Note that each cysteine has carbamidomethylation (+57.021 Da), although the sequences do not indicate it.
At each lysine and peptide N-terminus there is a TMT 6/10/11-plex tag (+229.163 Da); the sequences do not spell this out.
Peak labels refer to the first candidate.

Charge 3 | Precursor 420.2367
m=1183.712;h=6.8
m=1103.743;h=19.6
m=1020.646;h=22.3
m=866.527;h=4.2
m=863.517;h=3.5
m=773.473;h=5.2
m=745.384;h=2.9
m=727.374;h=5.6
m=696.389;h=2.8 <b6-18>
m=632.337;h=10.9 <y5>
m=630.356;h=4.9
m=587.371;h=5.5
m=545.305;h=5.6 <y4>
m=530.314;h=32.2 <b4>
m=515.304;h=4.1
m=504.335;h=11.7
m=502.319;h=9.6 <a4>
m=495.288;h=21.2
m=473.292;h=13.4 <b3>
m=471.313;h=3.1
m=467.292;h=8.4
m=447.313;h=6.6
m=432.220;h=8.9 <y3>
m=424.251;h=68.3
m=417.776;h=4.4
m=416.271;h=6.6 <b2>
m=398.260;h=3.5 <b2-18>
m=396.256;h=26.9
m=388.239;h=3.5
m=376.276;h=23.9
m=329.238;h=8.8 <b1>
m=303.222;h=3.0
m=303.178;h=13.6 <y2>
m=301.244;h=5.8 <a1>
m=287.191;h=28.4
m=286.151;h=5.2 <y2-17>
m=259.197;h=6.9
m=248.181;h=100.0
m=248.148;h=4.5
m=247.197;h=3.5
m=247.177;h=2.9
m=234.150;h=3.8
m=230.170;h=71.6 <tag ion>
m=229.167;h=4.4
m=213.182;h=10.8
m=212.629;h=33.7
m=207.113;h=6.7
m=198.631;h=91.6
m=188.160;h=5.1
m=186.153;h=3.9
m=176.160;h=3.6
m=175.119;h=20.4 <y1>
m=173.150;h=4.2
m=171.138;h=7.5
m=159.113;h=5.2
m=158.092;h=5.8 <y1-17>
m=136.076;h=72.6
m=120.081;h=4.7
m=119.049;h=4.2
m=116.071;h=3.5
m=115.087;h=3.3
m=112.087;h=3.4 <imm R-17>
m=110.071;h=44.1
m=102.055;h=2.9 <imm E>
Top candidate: VSGGPSLEQR
Confidence: 99%
Could also be: none close
PTMs: only the fixed ones
Formula: C50[13C]4H92N15[15N]O18
Monoisotopic mass: 1257.6880 Da
Intensity explained: 24%
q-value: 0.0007
Source protein: Eukaryotic translation initiation factor 3 subunit L (EIF3L, Q9Y262)
Organism: Homo sapiens
Measured neutral mass: 1257.688 Da

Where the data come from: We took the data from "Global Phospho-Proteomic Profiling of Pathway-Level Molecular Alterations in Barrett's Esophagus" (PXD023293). The sample was obtained from Homo sapiens. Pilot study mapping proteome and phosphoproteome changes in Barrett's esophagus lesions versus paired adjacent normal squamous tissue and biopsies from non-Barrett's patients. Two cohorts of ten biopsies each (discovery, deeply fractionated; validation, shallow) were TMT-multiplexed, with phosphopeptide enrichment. Sample conditions: material: esophageal biopsy; multiplexed: Barrett's esophagus, paired adjacent normal and non-Barrett's control biopsies. Digested with trypsin. Recorded on Q Exactive HF-X. Charge deconvolution was applied to those fragments whose charge was readable.